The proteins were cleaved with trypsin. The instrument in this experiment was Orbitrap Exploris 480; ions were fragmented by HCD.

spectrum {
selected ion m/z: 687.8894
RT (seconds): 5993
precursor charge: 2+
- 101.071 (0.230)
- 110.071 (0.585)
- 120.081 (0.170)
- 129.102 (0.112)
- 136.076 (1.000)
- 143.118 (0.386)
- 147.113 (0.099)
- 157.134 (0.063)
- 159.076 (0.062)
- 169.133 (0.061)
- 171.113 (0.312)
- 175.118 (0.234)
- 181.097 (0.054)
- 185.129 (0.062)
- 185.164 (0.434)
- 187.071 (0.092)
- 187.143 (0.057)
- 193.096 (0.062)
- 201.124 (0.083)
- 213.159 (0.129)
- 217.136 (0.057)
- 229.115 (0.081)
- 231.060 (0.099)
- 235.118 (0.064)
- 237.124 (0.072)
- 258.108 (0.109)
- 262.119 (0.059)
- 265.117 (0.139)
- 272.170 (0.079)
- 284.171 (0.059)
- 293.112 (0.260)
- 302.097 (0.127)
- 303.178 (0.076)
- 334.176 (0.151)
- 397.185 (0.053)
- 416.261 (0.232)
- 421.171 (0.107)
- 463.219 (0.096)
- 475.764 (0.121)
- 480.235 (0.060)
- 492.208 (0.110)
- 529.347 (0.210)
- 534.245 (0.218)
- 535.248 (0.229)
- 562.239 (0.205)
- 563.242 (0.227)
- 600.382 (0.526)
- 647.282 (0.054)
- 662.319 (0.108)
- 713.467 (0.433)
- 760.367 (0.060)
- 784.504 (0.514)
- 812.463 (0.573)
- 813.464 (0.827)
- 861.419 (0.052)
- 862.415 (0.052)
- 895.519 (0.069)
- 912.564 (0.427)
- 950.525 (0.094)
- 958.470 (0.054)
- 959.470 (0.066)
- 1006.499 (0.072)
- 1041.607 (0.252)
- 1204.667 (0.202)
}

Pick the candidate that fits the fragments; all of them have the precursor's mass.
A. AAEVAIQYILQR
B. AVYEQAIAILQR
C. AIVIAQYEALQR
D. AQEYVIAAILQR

AVYEQAIAILQR, choice B.

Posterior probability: 0.99
Peak assignments:
m/z 175.118: y1
m/z 303.178: y2
m/z 416.261: y3
m/z 529.347: y4
m/z 600.382: y5
m/z 713.467: y6
m/z 784.504: y7
m/z 912.564: y8
m/z 1041.607: y9
m/z 1204.667: y10
m/z 171.113: b2
m/z 334.176: b3
m/z 463.219: b4
m/z 662.319: b6
m/z 143.118: a2
m/z 157.134: int. AI-CO
m/z 185.129: int. AI
m/z 258.108: int. EQ
m/z 265.117: int. YE-CO
m/z 293.112: int. YE
m/z 421.171: int. YEQ
m/z 492.208: int. YEQA
m/z 101.071: immonium Q
m/z 136.076: immonium Y
Another precursor seems to contribute: VLDDAVGIDHGFMTTIHSYTGDQPTLDTM[Oxidation]HK, 5+, precursor 687.12. Ions: y1 147.113, b2 213.159, y2 284.171, y5 647.282, y6 760.367, y7 861.419, y8 958.470